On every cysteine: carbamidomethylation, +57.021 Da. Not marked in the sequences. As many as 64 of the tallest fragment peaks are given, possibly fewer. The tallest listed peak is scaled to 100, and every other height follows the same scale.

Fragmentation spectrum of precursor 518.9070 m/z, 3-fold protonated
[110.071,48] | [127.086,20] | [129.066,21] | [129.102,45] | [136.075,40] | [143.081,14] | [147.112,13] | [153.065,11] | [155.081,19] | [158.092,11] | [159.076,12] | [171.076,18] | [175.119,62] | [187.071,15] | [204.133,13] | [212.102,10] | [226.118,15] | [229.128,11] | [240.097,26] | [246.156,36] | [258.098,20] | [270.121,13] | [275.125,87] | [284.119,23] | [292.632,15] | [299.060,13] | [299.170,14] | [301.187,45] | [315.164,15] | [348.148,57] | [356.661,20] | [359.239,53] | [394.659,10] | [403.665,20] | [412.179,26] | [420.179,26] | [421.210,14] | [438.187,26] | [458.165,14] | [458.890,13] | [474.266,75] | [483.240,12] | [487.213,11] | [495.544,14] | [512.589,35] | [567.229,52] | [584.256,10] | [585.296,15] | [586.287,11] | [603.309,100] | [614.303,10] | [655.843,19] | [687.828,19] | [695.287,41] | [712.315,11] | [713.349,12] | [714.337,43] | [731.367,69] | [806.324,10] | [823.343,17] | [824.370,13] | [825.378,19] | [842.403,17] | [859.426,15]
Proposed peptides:
* HHYEQQQEDLAR at M+1: 90%
Mods: none; Observed mass: 1553.699 Da (M+1 peak)
Ions assigned:
* 603.309 = y5
* 275.125 = b2
* 474.266 = y4
* 731.367 = y6
* 175.119 = y1
* 348.148 = b5^2
* 359.239 = y3
* 567.229 = b4
* 110.071 = imm. H
* 714.337 = y6-NH3
* 695.287 = b5
* 136.075 = imm. Y
* 246.156 = y2
* 438.187 = b3
* 412.179 = b6^2
* 420.179 = b3-H2O
* 284.119 = b4^2
* 403.665 = b6-NH3^2
* 842.403 = y7-NH3
* 823.343 = b6
* 585.296 = y5-H2O
* 859.426 = y7
* 421.210 = y7-H2O^2
* 229.128 = y2-NH3
* 158.092 = y1-NH3
* 586.287 = y5-NH3
* 806.324 = b6-NH3

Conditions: Sample: Homo sapiens. Experimental condition: material: lung tissue; clinical group: lung adenocarcinoma tumor; method: nanoLC-MS/MS, Q Exactive Plus, data-dependent, label-free. The protease used was trypsin. Fragmentation technique: HCD.